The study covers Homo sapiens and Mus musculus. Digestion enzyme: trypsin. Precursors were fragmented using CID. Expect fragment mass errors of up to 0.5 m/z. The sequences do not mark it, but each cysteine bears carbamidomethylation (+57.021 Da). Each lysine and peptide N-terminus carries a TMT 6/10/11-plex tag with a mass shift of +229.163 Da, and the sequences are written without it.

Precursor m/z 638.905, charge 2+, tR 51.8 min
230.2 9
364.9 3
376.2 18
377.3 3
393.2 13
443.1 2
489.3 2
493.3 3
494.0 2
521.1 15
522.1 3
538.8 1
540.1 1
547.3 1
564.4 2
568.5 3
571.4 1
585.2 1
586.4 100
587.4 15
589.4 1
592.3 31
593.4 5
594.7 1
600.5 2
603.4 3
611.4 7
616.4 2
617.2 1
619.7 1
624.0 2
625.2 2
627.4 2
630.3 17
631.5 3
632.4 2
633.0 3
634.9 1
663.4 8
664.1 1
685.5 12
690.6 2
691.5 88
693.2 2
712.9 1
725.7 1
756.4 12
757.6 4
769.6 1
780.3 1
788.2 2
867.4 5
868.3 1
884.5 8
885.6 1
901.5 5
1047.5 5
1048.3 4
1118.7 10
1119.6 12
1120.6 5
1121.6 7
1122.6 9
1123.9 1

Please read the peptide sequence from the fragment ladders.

The precursor is at m/z 638.905, its charge is 2+, and its neutral mass is 1275.795 Da.

y series read C-terminus first; origin at water plus a proton (19.018):
y1 376.2: +357.2 = K(+229.16)
y2 489.3: +113.1 = L/I
y3 586.4: +97.1 = P
y4 685.5: +99.1 = V
y5 756.4: +70.9 = A
y6 884.5: +128.1 = Q
The gap from the last y ion to the whole peptide (MH+) is 392.3, which corresponds to Y with the terminal +229.16

b ladder as read from the N-terminus, with a proton (1.007) as the base:
b1 393.2: +392.2 = Y with the terminal +229.16
b2 521.1: +127.9 = Q
b3 592.3: +71.2 = A
b4 691.5: +99.2 = V
b6 901.5: +210.0 = maybe L/I + P; order not shown
Between the last b ion and the whole peptide (MH+ - H2O): 357.3 = K(+229.16)

The matched peptide reads YQAVPLK and has a calculated mass of 1275.796 Da. The masses do not tell L from I, so that choice is not read from the ladders.

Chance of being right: 0.99
Assigned peaks:
mz,ion
376.2,y1
489.3,y2
586.4,y3
685.5,y4
756.4,y5
884.5,y6
393.2,b1
521.1,b2
592.3,b3
691.5,b4
901.5,b6
493.3,a2
564.4,a3
663.4,a4
377.3,y1 isotope
522.1,b2 isotope
587.4,y3 isotope
593.4,b3 isotope
885.6,y6 isotope